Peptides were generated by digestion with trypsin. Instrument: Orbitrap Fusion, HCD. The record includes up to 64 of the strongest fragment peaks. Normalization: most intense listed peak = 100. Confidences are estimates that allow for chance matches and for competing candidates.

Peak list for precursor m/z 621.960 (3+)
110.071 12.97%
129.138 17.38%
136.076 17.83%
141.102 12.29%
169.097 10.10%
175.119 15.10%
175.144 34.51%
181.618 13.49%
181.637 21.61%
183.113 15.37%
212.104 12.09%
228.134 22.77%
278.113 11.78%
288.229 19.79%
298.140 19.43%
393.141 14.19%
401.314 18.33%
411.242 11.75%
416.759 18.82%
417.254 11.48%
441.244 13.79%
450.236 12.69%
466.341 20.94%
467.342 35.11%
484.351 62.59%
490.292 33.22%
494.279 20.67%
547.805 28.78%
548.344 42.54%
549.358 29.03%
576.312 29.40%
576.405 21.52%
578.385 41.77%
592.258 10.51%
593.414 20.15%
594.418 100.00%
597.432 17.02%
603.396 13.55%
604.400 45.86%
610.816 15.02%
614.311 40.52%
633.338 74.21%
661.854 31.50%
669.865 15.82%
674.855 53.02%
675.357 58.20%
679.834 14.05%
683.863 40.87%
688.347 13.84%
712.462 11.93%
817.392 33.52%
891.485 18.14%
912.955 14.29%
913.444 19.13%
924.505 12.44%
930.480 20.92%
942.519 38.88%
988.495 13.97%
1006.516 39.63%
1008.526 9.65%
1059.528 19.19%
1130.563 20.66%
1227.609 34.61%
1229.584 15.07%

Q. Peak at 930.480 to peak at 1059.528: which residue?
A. The two peaks differ by 129.048; this matches glutamate (E), residue mass 129.043.

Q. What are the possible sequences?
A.
#1 INYDMPAEIENYVHR	99%

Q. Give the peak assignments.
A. {"y1": 175.119, "y3": 411.242, "y5": 688.347, "y6": 817.392, "y7": 930.480, "y8": 1059.528, "y9": 1130.563, "y10": 1227.609, "y10^2": 614.311, "y11^2": 679.834, "b2": 228.134, "y7-NH3": 913.444, "imm(H)": 110.071, "imm(Y)": 136.076}

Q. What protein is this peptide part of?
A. DEAD-box ATP-dependent RNA helicase 35 (RH35, Q9LU46), residues 470 to 484; the same sequence is also encoded elsewhere (other genes: 2).

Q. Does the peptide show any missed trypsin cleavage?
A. None.

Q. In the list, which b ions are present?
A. b2.